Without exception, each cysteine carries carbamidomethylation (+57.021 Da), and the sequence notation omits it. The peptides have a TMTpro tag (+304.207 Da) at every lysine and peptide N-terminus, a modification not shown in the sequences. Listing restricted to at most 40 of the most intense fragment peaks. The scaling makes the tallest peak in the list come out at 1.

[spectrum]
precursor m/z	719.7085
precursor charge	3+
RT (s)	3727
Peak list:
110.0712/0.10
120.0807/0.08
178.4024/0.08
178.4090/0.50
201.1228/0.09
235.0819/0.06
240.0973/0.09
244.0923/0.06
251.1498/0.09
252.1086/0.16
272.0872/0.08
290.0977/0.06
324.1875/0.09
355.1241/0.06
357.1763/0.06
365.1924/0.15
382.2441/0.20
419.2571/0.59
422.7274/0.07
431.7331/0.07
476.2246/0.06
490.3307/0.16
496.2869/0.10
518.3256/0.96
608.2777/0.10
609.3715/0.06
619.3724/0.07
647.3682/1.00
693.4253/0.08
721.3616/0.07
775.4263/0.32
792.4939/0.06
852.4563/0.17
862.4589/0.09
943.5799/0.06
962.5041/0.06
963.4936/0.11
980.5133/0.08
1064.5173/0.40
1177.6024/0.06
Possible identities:
#1 NVEQSSDLQDQLNHLL, 0.99
Modified residues: only the fixed ones
Theoretical neutral mass: 2156.1034 Da
Mass error: +0.1 ppm
Explained intensity: 76%
Backbone bonds with an ion: 11 of 15
Protein match: BLOC-1-related complex subunit 7 (BORCS7, Q96B45)
Observed mass: 2156.104 Da
Termini: one end was not made by the enzyme
Order taken from the database: S6-D7, D10-Q11, H14-L16
Interpreted peaks: 110.07 imm H; 244.09 internal QD; 251.15 internal HL; 252.11 internal NH; 272.09 internal SSD-H2O; 290.10 internal SSD; 357.18 internal VEQ; 365.19 internal LNH; 382.24 y3+; 419.26 b1+; 490.33 a2+; 496.29 y4+; 518.33 b2+; 609.37 y5+; 619.37 a3+; 647.37 b3+; 775.43 b4+; 852.46 y7+; 862.46 b5+; 962.50 y8-H2O+; 963.49 y8-NH3+; 980.51 y8+; 1064.52 b7+; 1177.60 b8+

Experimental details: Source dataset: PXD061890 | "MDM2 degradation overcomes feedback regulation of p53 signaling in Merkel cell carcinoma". Taxonomy: Homo sapiens. enzyme=trypsin. The peptide ions were fragmented by HCD; the mass spectrometer was Orbitrap Fusion Lumos.